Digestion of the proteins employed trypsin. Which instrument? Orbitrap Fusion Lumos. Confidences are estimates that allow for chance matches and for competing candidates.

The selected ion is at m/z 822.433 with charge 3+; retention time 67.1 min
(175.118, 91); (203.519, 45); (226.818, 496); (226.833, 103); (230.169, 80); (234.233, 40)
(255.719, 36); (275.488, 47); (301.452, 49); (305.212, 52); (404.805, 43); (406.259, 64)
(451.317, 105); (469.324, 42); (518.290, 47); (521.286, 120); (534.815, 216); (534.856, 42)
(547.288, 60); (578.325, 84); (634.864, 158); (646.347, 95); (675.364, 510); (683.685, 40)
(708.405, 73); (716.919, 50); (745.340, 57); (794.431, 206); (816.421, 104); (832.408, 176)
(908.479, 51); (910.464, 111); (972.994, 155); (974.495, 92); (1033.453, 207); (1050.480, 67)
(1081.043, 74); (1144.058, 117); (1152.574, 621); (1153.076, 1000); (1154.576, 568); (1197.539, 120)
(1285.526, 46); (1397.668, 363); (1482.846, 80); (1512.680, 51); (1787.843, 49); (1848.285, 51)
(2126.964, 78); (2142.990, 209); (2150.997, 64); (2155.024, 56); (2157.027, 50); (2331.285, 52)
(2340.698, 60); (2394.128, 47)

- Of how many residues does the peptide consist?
  Residues: 15.

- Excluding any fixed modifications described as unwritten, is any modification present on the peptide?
  Yes - a TMTpro tag on the N-terminus, a TMTpro tag on K3 and dioxidation on W8.

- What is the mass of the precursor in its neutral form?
  The calculation (m/z − 1.00728) × 3 returns 2464.277 Da.

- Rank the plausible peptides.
  [TMTpro]-TDK[TMTpro]DSLFW[Dioxidation]GEQTIER
P(correct): 90%

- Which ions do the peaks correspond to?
  175.12 (y1) | 518.29 (y4) | 646.35 (y5) | 832.41 (y7) | 1050.48 (y8) | 1197.54 (y9) | 1397.67 (y11) | 1512.68 (y12) | 972.99 (y13^2) | 406.26 (b1) | 521.29 (b2) | 534.82 (b4^2) | 578.33 (b5^2) | 634.86 (b6^2) | 708.41 (b7^2) | 910.46 (b10^2) | 974.50 (b11^2) | 1033.45 (y8-NH3) | 816.42 (p-H2O^3) | 305.21 (intact tag)

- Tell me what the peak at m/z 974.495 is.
  For m/z 974.495, the assignment is b11^2: the first 11 residues (TDKDSLFWGEQ), charge 2+.